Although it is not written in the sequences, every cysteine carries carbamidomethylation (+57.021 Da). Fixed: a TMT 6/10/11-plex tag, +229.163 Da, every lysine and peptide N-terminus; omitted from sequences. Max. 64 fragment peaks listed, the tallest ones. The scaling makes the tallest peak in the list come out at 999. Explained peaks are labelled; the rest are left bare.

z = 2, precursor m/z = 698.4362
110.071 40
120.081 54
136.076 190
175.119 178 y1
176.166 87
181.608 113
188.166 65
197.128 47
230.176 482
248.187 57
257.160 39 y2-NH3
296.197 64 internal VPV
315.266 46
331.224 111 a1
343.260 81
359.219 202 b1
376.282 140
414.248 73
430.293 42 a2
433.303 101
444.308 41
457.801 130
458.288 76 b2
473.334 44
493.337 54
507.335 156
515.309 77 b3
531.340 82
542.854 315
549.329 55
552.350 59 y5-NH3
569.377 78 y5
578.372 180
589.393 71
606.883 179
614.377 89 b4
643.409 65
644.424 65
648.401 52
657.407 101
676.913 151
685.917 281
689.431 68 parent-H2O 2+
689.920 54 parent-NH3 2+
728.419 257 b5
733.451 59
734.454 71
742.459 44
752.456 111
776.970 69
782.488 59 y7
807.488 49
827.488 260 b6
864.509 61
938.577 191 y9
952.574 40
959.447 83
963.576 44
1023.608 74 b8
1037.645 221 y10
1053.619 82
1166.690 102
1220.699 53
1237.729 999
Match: EVGVNVPVVVR
ID confidence: very strong
Chemical formula: C60[13C]4H111N16[15N]O17 | Error: +9.3 ppm | Bonds covered: 8 of 10 | From protein: Succinate--CoA ligase [ADP-forming] subunit beta (sucC, P0A838) | Residues: 338-348 | Termini: one end was not made by the enzyme | Stretches of unproven order: P7-V8

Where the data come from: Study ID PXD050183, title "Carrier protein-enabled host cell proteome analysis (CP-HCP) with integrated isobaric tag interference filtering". Sampled organism(s): Escherichia coli. Recorded for this sample: strain: DH5-alpha; material: cell lysate digest; medium: LB broth. The digestion used trypsin. The instrument in this experiment was Orbitrap Fusion; ions were fragmented by HCD.